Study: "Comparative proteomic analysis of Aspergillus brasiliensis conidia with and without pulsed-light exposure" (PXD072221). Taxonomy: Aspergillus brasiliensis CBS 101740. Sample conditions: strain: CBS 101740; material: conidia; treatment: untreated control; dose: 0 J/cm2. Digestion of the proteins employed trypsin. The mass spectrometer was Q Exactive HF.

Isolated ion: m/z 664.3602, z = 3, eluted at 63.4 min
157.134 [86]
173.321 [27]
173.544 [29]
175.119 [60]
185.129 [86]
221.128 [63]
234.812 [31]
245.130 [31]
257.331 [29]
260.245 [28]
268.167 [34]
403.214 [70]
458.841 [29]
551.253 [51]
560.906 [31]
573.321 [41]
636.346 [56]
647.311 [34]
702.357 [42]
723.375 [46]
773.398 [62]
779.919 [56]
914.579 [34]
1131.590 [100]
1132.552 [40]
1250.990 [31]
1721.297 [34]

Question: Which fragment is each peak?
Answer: y(10) 1131.590 | a(2) 157.134 | b(2) 185.129 | y(3) 403.214 | y(7) 773.398 | y(1) 175.119 | b(12)-H2O++ 636.346 | y(14)++ 779.919 | y(13)++ 723.375 | y(6) 702.357 | y(5) 573.321 | b(3)-H2O 268.167

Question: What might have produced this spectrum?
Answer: ALTFLTNVTEKAEAVPMR, confident